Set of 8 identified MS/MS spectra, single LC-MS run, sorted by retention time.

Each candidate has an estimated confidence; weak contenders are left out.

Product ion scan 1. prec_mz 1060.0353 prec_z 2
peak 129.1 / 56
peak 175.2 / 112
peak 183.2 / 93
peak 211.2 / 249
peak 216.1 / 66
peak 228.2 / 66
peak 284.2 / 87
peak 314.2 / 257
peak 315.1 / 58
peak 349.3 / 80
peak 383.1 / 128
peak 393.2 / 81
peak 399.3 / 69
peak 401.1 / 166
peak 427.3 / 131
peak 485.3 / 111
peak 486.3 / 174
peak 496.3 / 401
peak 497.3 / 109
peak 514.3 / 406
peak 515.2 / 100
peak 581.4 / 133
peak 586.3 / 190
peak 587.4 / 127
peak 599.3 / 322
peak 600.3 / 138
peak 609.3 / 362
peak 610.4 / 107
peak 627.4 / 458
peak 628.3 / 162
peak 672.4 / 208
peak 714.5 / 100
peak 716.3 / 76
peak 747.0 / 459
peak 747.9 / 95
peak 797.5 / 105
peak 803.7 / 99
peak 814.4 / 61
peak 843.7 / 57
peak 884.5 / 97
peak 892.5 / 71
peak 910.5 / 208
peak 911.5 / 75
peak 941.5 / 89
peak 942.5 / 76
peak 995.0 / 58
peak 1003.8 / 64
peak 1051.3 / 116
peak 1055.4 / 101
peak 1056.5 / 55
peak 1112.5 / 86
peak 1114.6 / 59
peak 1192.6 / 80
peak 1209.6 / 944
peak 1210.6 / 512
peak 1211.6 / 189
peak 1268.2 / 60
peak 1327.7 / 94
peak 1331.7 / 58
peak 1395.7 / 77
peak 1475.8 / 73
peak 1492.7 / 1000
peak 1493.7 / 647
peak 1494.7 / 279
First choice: LPLCSLPGEPGNGPDQQLQR (fairly confident, 90%)
From protein: Ataxin-7-like protein 3B (ATXN7L3B, Q96GX2)
Protein positions: 72-91
Measured neutral mass: 2118.056 Da
Assignments:
- 175.2: y(1)
- 183.2: a(2)
- 211.2: b(2)
- 427.3: b(4)
- 486.3: a(5)
- 496.3: b(5)-H2O
- 497.3: b(5)-H2O 13C
- 514.3: b(5)
- 515.2: b(5) 13C
- 599.3: a(6)
- 609.3: b(6)-H2O
- 610.4: b(6)-H2O 13C
- 627.4: b(6)
- 628.3: b(6) 13C
- 672.4: y(5)
- 747.0: y(14)(2+)
- 803.7: y(15)(2+)
- 884.5: y(7)
- 892.5: b(9)-H2O
- 910.5: b(9)
- 911.5: b(9) 13C
- 941.5: y(8)
- 1003.8: y(19)(2+)
- 1051.3: precursor-H2O(2+)
- 1055.4: y(9)
- 1056.5: y(9) 13C
- 1112.5: y(10)
- 1192.6: y(11)-NH3
- 1209.6: y(11)
- 1210.6: y(11) 13C
- 1395.7: y(13)
- 1475.8: y(14)-NH3
- 1492.7: y(14)
- 1493.7: y(14) 13C

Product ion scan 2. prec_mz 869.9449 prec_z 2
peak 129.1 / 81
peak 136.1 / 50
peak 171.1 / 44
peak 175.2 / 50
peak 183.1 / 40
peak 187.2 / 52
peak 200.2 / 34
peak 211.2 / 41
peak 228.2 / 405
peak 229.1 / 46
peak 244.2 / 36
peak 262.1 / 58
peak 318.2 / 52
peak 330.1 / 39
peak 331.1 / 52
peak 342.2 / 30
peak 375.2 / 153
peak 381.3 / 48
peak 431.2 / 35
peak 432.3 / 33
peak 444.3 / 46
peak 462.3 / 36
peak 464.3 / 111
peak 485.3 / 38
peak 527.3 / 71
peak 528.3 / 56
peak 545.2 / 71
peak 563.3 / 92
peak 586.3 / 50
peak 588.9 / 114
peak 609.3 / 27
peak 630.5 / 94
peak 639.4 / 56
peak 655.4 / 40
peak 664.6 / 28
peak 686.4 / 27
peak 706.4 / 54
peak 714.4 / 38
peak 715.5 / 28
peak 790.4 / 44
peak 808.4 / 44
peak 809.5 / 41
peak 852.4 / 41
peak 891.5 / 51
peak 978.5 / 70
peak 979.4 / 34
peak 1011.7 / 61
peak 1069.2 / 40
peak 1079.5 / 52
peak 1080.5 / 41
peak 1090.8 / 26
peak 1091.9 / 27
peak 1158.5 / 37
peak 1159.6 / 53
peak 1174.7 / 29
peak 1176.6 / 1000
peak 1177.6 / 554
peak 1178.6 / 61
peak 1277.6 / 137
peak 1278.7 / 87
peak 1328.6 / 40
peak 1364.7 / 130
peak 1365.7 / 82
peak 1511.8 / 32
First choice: LNFSTPTSTNIVSVCR (fairly confident, 90%)
From protein: Phosphoribosylformylglycinamidine synthase (PFAS, O15067)
Protein positions: 94-109
Measured neutral mass: 1737.875 Da
Assignments:
- 175.2: y(1)
- 200.2: a(2)
- 211.2: b(2)-NH3
- 228.2: b(2)
- 375.2: b(3)
- 444.3: b(4)-H2O
- 462.3: b(4)
- 464.3: y(4)
- 563.3: y(5) or b(5)
- 588.9: y(11)(2+)
- 630.5: y(12)-H2O(2+)
- 639.4: y(12)(2+)
- 790.4: y(7)
- 891.5: y(8)
- 978.5: y(9)
- 979.4: y(9) 13C
- 1079.5: y(10)
- 1080.5: y(10) 13C
- 1176.6: y(11)
- 1177.6: y(11) 13C
- 1277.6: y(12)
- 1278.7: y(12) 13C
- 1364.7: y(13)
- 1365.7: y(13) 13C
- 1511.8: y(14)

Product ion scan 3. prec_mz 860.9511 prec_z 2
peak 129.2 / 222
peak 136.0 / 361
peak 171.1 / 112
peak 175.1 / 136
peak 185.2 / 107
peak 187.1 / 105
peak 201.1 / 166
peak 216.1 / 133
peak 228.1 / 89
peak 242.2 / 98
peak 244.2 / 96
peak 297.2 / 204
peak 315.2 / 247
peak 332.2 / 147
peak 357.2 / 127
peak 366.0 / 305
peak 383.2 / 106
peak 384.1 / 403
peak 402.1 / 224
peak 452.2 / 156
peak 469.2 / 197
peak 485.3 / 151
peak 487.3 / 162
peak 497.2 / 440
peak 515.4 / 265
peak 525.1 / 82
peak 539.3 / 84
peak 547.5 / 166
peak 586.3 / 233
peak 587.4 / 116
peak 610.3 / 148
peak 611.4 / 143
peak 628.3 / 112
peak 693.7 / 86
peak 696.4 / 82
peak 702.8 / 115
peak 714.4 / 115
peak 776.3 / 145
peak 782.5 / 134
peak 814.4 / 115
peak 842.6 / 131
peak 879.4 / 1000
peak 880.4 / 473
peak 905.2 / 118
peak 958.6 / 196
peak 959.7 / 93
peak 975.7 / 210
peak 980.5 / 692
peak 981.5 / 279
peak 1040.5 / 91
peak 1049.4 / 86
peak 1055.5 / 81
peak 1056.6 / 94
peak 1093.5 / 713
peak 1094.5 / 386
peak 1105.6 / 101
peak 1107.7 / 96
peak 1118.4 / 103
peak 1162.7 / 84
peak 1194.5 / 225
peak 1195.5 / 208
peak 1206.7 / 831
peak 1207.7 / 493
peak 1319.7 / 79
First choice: EANSIIITPGYGLCAAK (fairly confident, 90%)
From protein: NAD(P) transhydrogenase, mitochondrial (NNT, Q13423)
Protein positions: 923-939
Measured neutral mass: 1719.888 Da
Assignments:
- 136.0: imm Y
- 201.1: b(2)
- 297.2: b(3)-H2O
- 315.2: b(3)
- 384.1: b(4)-H2O
- 402.1: b(4)
- 487.3: a(5) or y(5)-H2O
- 497.2: b(5)-H2O
- 515.4: b(5)
- 547.5: y(11)(2+)
- 610.3: b(6)-H2O
- 628.3: b(6)
- 782.5: y(8)
- 814.4: a(8)
- 879.4: y(9)
- 880.4: y(9) 13C
- 980.5: y(10)
- 981.5: y(10) 13C
- 1093.5: y(11)
- 1094.5: y(11) 13C
- 1206.7: y(12)
- 1207.7: y(12) 13C
- 1319.7: y(13)

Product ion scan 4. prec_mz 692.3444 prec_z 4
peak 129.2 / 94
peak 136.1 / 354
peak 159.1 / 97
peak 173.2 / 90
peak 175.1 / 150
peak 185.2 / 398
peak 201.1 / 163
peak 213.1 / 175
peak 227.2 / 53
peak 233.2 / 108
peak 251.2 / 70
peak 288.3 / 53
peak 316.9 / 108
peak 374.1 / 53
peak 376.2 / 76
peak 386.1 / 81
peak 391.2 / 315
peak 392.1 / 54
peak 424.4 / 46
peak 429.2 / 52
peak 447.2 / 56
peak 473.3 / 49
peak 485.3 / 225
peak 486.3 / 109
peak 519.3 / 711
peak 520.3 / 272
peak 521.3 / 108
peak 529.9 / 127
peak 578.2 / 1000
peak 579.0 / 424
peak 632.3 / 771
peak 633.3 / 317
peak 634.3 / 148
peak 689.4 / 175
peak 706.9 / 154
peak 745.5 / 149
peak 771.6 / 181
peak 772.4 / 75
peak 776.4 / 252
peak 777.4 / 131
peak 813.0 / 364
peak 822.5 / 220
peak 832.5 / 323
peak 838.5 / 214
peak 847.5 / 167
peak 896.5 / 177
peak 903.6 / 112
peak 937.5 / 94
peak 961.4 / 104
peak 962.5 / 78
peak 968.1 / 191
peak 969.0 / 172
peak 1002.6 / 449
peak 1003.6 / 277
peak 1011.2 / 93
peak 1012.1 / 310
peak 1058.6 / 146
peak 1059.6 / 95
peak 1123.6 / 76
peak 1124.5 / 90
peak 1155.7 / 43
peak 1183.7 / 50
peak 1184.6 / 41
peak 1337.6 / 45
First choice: VLSFTHPTSFHSAETYESLLQCLR (fairly confident, 90%)
From protein: Sister chromatid cohesion protein PDS5 homolog A (PDS5A, Q29RF7)
Protein positions: 665-688
Measured neutral mass: 2765.348 Da
Assignments:
- 136.1: imm Y
- 175.1: y(1)
- 185.2: a(2)
- 213.1: b(2)
- 288.3: y(2)
- 316.9: y(5)(2+)
- 391.2: y(3)
- 392.1: y(3) 13C
- 429.2: b(4)-H2O
- 447.2: b(4)
- 519.3: y(4)
- 520.3: y(4) 13C
- 632.3: y(5)
- 633.3: y(5) 13C
- 706.9: b(13)(2+)
- 745.5: y(6)
- 771.6: b(14)(2+)
- 813.0: b(15)-H2O(2+)
- 832.5: y(7)
- 903.6: b(16)(2+)
- 961.4: y(8)
- 962.5: y(8) 13C
- 968.1: b(17)(2+)
- 1002.6: b(18)-H2O(2+)
- 1124.5: y(9)
- 1337.6: y(11)-NH3

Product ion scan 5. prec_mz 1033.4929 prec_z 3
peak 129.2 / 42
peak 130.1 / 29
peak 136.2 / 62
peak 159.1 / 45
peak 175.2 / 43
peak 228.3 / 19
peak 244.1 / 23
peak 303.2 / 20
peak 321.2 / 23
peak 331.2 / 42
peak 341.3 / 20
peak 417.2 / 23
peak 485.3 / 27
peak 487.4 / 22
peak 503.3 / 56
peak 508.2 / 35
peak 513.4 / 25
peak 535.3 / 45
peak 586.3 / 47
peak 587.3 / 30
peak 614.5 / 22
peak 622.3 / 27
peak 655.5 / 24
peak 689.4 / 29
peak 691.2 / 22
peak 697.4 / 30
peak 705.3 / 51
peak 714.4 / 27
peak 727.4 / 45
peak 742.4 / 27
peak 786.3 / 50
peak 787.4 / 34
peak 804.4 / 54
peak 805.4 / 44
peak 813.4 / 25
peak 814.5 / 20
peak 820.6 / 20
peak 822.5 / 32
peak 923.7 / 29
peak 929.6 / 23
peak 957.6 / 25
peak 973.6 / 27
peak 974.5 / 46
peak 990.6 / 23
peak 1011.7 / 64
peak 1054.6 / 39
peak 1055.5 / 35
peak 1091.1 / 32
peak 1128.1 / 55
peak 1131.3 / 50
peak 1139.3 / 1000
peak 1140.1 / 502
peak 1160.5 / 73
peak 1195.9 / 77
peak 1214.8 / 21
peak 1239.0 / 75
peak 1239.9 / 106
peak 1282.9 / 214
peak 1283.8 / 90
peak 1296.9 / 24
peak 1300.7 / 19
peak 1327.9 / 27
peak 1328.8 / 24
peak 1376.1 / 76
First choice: GGSFWSSIPASPASRPGSFTFPGDSDSLQR (fairly confident, 90%)
Formula: C137H200N38O45
Calculated mass: 3097.4530 Da
Backbone bonds with an ion: 10 of 29
From protein: Triple functional domain protein (TRIO, O75962)
Protein positions: 2482-2511
Measured neutral mass: 3097.457 Da
Order not fixed by the main ion series: G1-W5, S7-I8, P9-A10, P12-F21, P22-D24, S25-D26, S27-L28
Assignments:
- 159.1: imm W
- 175.2: y(1)
- 303.2: y(2)
- 321.2: a(4)
- 331.2: b(4)-H2O
- 485.3: y(4)-H2O
- 503.3: y(4)
- 535.3: b(5)
- 622.3: b(6)
- 705.3: y(6)
- 804.4: b(8)-H2O
- 822.5: b(8)
- 974.5: y(9)
- 990.6: b(10)
- 1011.7: y(19)(2+)
- 1139.3: y(22)(2+)
- 1282.9: y(25)(2+)

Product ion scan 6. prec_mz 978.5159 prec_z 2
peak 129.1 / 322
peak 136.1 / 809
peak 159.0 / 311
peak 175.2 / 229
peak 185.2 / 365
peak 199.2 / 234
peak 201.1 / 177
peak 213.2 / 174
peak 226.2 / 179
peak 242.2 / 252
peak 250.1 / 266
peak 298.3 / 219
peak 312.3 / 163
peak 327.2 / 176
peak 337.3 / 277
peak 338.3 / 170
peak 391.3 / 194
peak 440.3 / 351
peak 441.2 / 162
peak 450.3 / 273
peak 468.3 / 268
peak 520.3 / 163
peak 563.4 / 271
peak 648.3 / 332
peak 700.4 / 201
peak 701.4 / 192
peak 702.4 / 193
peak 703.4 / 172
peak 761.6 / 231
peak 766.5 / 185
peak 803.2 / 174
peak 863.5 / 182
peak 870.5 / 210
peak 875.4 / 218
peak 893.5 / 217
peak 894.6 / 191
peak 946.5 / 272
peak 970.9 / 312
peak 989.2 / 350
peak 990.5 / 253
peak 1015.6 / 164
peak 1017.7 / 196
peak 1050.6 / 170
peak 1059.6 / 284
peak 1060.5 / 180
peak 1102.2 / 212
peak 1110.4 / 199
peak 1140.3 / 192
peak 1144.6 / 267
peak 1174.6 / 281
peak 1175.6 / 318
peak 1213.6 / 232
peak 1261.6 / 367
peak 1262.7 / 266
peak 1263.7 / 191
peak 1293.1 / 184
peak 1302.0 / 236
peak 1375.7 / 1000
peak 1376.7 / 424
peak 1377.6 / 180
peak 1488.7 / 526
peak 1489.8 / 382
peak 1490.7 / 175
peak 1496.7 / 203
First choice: IGPSILNSDLANLGAECLR (fairly confident, 90%)
From protein: Ribulose-phosphate 3-epimerase (RPE, Q96AT9)
Protein positions: 7-25
Measured neutral mass: 1955.017 Da
Assignments:
- 175.2: y(1)
- 250.1: b(3)-H2O
- 327.2: a(4)
- 337.3: b(4)-H2O
- 391.3: y(3)
- 440.3: a(5)
- 450.3: b(5)-H2O
- 468.3: b(5)
- 520.3: y(4)
- 563.4: b(6)-H2O
- 648.3: y(6)
- 875.4: y(8)
- 893.5: y(17)(2+)
- 946.5: y(9)
- 1059.6: y(10)
- 1060.5: y(10) 13C
- 1174.6: y(11)
- 1261.6: y(12)
- 1262.7: y(12) 13C
- 1375.7: y(13)
- 1376.7: y(13) 13C
- 1488.7: y(14)
- 1489.8: y(14) 13C

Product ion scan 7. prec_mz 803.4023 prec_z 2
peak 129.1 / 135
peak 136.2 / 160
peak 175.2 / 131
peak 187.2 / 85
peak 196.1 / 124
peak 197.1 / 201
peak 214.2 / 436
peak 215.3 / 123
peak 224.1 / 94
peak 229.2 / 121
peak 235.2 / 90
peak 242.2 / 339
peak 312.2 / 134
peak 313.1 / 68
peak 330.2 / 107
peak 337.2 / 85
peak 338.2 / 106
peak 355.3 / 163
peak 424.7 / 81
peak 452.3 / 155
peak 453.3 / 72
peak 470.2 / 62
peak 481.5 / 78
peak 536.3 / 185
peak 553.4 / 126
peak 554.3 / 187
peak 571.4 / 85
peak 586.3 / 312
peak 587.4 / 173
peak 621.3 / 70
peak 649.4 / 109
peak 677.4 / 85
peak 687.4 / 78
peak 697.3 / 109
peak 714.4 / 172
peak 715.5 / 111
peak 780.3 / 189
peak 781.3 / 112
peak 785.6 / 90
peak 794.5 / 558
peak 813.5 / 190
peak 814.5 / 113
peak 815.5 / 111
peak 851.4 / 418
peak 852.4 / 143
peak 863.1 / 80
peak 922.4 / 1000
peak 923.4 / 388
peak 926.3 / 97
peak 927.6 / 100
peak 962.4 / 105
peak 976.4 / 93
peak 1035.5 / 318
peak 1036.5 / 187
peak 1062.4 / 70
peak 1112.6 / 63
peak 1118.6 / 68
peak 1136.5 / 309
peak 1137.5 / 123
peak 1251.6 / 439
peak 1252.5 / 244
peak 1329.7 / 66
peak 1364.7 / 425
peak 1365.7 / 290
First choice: QLLDTIAACEEMLR (fairly confident, 90%)
From protein: Uncharacterized protein C1orf122 (C1orf122, Q6ZSJ8)
Protein positions: 53-66
Measured neutral mass: 1604.790 Da
Assignments:
- 175.2: y(1)
- 214.2: a(2)
- 224.1: b(2)-H2O
- 242.2: b(2)
- 337.2: b(3)-H2O
- 338.2: b(3)-NH3
- 355.3: b(3)
- 452.3: b(4)-H2O
- 470.2: b(4)
- 553.4: b(5)-H2O
- 554.3: b(5)-NH3
- 571.4: b(5)
- 677.4: y(5)
- 780.3: y(6)
- 781.3: y(6) 13C
- 794.5: precursor-H2O(2+)
- 851.4: y(7)
- 852.4: y(7) 13C
- 922.4: y(8)
- 923.4: y(8) 13C
- 1035.5: y(9)
- 1036.5: y(9) 13C
- 1118.6: y(10)-H2O
- 1136.5: y(10)
- 1137.5: y(10) 13C
- 1251.6: y(11)
- 1252.5: y(11) 13C
- 1364.7: y(12)
- 1365.7: y(12) 13C

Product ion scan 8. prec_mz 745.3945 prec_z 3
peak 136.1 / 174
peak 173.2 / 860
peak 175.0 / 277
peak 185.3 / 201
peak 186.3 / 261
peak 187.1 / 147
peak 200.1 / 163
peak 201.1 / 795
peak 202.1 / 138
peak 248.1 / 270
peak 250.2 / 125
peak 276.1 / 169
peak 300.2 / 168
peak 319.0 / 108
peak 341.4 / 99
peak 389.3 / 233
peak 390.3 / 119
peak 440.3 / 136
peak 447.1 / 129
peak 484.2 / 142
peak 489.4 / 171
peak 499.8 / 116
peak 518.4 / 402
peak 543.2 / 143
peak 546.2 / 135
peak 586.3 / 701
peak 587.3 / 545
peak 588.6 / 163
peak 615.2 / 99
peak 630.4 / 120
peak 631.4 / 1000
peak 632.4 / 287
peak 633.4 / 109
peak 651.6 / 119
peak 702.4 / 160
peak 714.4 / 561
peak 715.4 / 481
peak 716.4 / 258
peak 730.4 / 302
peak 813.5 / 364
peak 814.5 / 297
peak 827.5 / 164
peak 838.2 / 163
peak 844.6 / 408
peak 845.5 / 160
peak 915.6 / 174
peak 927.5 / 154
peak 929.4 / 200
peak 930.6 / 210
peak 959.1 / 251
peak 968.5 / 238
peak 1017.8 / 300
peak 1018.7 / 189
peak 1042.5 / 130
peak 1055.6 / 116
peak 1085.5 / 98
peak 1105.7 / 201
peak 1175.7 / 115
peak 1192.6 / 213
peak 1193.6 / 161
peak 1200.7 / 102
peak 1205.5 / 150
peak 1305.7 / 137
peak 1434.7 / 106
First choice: SLVSDIGKELSSCANVLELTR (fairly confident, 90%)
From protein: Pseudouridylate synthase TRUB1 (TRUB1, Q8WWH5)
Protein positions: 257-277
Measured neutral mass: 2233.162 Da
Assignments:
- 173.2: a(2)
- 175.0: y(1)
- 201.1: b(2)
- 276.1: y(2)
- 300.2: b(3)
- 389.3: y(3)
- 484.2: b(5)-H2O
- 518.4: y(4)
- 615.2: b(6)
- 631.4: y(5)
- 632.4: y(5) 13C
- 730.4: y(6)
- 827.5: y(7)-NH3
- 844.6: y(7)
- 845.5: y(7) 13C
- 915.6: y(8)
- 929.4: b(9)
- 959.1: y(18)-H2O(2+)
- 968.5: y(18)(2+)
- 1017.8: y(19)(2+)
- 1042.5: b(10)
- 1105.7: y(10)
- 1192.6: y(11)
- 1193.6: y(11) 13C
- 1305.7: y(12)
- 1434.7: y(13)

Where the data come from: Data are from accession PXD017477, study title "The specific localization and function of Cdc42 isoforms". Taxon: Homo sapiens. The digestion used trypsin. Spectra from Orbitrap Fusion, fragmentation method HCD. The fragment scans are low resolution (about ±0.5 m/z).